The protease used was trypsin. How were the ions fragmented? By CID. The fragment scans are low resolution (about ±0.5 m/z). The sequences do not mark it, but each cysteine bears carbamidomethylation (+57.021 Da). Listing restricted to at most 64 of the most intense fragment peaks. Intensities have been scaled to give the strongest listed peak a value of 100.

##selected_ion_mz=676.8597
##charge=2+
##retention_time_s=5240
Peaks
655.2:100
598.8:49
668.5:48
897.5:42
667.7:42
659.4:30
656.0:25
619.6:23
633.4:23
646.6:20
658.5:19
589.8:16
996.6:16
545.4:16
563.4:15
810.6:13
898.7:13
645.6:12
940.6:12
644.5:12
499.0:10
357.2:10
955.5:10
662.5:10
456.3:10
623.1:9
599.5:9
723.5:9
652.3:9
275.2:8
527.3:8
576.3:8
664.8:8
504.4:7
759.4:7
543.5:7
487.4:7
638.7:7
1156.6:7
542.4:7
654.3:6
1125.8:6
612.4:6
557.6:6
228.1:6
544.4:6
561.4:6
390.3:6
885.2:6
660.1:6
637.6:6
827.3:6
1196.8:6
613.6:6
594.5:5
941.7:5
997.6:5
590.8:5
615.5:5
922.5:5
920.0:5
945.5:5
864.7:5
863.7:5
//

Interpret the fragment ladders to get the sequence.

The neutral mass of the precursor (m/z 676.8597, 2+) is 1351.705 Da.

Here is the y series, read from the C-terminus and starting from water plus a proton (19.018):
y2 275.2: +256.2 = perhaps K/Q + K/Q
y3 390.3: +115.1 = D
y ion 576.3: +186.0 = a gap that could be W, or A + D, or E + G, or S + V
y ion 723.5: +147.2 = F
y ion 810.6: +87.1 = S
y ion 897.5: +86.9 = S
y ion 996.6: +99.1 = V
y ion 1125.8: +129.2 = E
y ion 1196.8: +71.0 = A
Spacing between the final y ion and MH+: 155.9 = a gap that could be R, or G + V

The b-ion series, read from the N-terminus, with a start of 1.007 (one proton):
b2 228.1: +227.1 = a gap that could be A + R, or K/Q + V, or L/I + N
b3 357.2: +129.1 = E
b4 456.3: +99.1 = V

What the steps support is [155.9]AEVSSF[186.0]D[256.2]; they leave the rest open.

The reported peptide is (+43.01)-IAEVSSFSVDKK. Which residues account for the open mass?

The gap of 155.9 is (+43.01)-I, calculated 156.090.
The gap of 186.0 is SV, calculated 186.100.
The gap of 256.2 is KK, calculated 256.190.
Total: 1351.698 Da calculated, 1351.705 Da from the precursor.

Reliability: strong
Ions assigned: 228.1 b2, 275.2 y2, 357.2 b3, 390.3 y3, 456.3 b4, 499.0 y9^2, 563.4 y10^2, 576.3 y5, 598.8 y11^2, 612.4 b6-H2O, 667.7 precursor-H2O^2, 723.5 y6, 759.4 b7-H2O, 810.6 y7, 897.5 y8, 898.7 y8+i, 945.5 b9-H2O, 996.6 y9, 997.6 y9+i, 1125.8 y10, 1196.8 y11